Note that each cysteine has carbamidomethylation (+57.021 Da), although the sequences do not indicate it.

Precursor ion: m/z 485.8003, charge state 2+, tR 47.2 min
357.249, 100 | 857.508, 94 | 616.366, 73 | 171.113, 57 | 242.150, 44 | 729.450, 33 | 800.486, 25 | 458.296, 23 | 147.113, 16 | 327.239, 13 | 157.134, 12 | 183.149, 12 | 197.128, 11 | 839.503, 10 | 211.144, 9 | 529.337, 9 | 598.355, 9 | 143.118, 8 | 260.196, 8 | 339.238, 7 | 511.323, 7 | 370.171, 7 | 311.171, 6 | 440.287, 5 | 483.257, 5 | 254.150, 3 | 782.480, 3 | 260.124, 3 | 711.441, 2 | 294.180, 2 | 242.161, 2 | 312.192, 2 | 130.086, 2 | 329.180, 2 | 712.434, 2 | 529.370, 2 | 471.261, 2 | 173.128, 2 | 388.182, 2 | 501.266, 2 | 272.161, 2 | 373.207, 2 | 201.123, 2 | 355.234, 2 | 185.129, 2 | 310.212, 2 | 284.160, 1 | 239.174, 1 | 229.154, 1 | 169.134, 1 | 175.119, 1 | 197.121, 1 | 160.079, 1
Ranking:
#1 IGALSATPLK | 0.99
Elemental formula: C44H79N11O13
Precursor error: +0.2 ppm
Explained intensity: 92%
Bond coverage: 9 of 9
Taxon: Mus musculus
Neutral mass: 969.586 Da
Residues whose order the peaks leave open: none
Assignments: 130.086 y1-17, 143.118 a2, 147.113 y1, 157.134 internal AL-28, 171.113 b2, 173.128 internal LS-28, 183.149 internal PL-28, 185.129 internal AL, 201.123 internal LS, 211.144 internal PL, 242.150 b3, 254.150 internal ALS-18, 260.124 internal SAT, 260.196 y2, 272.161 internal ALS, 294.180 internal TPL-18, 312.192 internal TPL, 327.239 a4, 329.180 internal GALS, 339.238 y3-18, 355.234 b4, 357.249 y3, 373.207 internal LSAT, 440.287 y4-18, 458.296 y4, 511.323 y5-18, 529.337 y5, 598.355 y6-18, 616.366 y6, 711.441 y7-18, 729.450 y7, 782.480 y8-18, 800.486 y8, 839.503 y9-18, 857.508 y9

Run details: The biological material was derived from Mus musculus. Sample conditions: material: soleus muscle fiber sarcoplasm, laser-microdissected; extract: tryptic digest. The protein sample was treated with trypsin for digestion. Recorded on Q Exactive.